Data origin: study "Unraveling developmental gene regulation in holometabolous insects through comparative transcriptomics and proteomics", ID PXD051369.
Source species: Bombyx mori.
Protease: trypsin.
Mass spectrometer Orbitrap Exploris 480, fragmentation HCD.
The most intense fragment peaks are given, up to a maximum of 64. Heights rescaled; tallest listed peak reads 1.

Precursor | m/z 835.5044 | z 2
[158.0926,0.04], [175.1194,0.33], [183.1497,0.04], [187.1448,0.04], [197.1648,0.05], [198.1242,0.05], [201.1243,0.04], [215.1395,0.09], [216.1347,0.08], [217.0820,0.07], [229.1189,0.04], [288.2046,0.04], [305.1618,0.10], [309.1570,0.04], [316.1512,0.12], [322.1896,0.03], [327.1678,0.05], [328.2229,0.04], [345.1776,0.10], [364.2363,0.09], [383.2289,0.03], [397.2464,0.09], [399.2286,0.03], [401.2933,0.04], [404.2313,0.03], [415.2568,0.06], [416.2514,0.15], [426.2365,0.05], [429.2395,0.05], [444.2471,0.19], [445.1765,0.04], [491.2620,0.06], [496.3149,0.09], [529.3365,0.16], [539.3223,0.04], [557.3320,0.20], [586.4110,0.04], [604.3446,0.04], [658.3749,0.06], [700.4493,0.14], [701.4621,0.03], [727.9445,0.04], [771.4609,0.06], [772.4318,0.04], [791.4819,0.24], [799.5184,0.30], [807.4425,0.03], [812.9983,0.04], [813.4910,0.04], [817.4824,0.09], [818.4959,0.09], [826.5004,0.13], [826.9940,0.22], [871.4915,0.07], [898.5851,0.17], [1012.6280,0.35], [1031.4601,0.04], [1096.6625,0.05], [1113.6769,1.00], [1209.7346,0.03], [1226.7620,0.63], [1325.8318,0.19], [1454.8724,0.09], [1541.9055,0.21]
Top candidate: KSEVITNVVNK[+57.0215]LIR - 90%
Monoisotopic mass: 1668.9887 Da | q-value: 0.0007
Annotated peaks:
175.1194 → y_1
288.2046 → y_2
401.2933 → y_3
586.4110 → y_4
700.4493 → y_5
799.5184 → y_6
898.5851 → y_7
1012.6280 → y_8
1113.6769 → y_9
1226.7620 → y_10
1325.8318 → y_11
1454.8724 → y_12
727.9445 → y_12++
1541.9055 → y_13
771.4609 → y_13++
216.1347 → b_2
345.1776 → b_3
444.2471 → b_4
557.3320 → b_5
658.3749 → b_6
871.4915 → b_8
158.0926 → y_1-NH3
1096.6625 → y_9-NH3
1209.7346 → y_10-NH3
198.1242 → b_2-H2O
327.1678 → b_3-H2O
426.2365 → b_4-H2O
539.3223 → b_5-H2O
416.2514 → a_4
529.3365 → a_5
826.5004 → parent-H2O++
826.9940 → parent-NH3++
187.1448 → IT-CO internal
201.1243 → EV-CO internal
215.1395 → IT internal
217.0820 → SE internal
229.1189 → EV internal
316.1512 → SEV internal
429.2395 → SEVI internal